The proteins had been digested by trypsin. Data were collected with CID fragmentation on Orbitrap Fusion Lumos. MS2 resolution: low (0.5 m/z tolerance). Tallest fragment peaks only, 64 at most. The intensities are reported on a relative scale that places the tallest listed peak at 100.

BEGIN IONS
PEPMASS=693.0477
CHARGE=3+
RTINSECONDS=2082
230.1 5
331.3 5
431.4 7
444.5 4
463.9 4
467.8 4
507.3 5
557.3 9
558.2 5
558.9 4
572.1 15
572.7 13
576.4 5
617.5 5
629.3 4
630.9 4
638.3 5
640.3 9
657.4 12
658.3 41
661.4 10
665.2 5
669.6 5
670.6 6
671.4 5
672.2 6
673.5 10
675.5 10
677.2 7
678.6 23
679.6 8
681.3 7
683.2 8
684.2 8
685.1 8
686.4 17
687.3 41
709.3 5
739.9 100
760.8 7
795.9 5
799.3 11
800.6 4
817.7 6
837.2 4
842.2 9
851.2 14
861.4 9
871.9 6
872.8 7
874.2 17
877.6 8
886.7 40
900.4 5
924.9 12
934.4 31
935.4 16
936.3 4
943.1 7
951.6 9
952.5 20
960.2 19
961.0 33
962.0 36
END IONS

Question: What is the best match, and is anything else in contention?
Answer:
  (+229.16)-TILEITSRPQASSSAMR | 99%

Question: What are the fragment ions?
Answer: 638.3 -> y_6 | 709.3 -> y_7 | 934.4 -> y_9 | 467.8 -> y_9(2+) | 640.3 -> y_12(2+) | 760.8 -> y_14(2+) | 874.2 -> y_16(2+) | 331.3 -> b_1 | 557.3 -> b_3 | 686.4 -> b_4 | 799.3 -> b_5 | 900.4 -> b_6 | 572.1 -> b_8(2+) | 851.2 -> b_14(2+) | 886.7 -> b_15(2+) | 687.3 -> prec-18(3+) | 935.4 -> y_9 M+1

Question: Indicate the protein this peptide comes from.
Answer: Dedicator of cytokinesis protein 4 (Dock4, P59764), residues 889 to 905.

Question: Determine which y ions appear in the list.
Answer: y6, y7, y9, y12, y14 and y16.